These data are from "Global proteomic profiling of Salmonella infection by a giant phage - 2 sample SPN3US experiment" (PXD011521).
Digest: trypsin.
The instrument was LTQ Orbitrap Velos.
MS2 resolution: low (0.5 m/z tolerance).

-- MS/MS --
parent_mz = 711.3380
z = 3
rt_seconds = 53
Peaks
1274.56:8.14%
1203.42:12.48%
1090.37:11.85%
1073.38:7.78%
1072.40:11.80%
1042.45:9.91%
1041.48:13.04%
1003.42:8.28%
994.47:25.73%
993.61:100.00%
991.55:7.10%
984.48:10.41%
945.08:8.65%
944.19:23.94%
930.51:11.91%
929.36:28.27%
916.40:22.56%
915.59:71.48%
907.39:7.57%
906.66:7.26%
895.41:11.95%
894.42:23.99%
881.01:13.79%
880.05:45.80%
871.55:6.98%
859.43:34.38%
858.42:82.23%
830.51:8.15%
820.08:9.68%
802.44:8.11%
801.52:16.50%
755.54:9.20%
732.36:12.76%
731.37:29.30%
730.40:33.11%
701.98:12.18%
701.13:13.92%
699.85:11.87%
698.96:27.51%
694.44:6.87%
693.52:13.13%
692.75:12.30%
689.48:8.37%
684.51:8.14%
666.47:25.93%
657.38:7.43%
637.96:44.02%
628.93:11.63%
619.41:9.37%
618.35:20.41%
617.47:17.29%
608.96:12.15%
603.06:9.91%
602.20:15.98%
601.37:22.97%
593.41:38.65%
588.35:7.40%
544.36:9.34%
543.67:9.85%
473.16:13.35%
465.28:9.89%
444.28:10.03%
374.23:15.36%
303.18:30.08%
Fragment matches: 303.18: y3 +GVK; 374.23: y4 +A; 473.16: y5 +V; 601.37: y6 +Q; 730.40: y7 +E; 858.42: y9 +GA; 929.36: y10 +A; 465.28: y10^2; 444.28: b5; 1003.42: b10; 1090.37: b11 +S; 1203.42: b12 +L; 1274.56: b13 +A; 637.96: b13^2; 666.47: b14^2 +G; 830.51: b17^2 +AEQ; 880.05: b18^2 +V; 915.59: b19^2 +A; 944.19: b20^2 +G; 993.61: b21^2 +V; 1072.40: b11-18; 593.41: b12-18^2; 628.93: b13-18^2; 657.38: b14-18^2; 692.75: b15-18^2; 984.48: b21-18^2; 801.52: y8 or y16^2; 859.43: y9 M+1; 930.51: y10 M+1
Peptide matches:
* VSDAASNDNESLAGAEQVAGVK, almost certain
Mods: none; Molecular formula: C86H142N26O37; Theoretical neutral mass: 2131.0029 Da; Share of listed intensity explained: 63%; Cleavages seen: 13 of 21; Neutral mass: 2130.992 Da; Order not shown by the fragments: V1-A5, S6-E10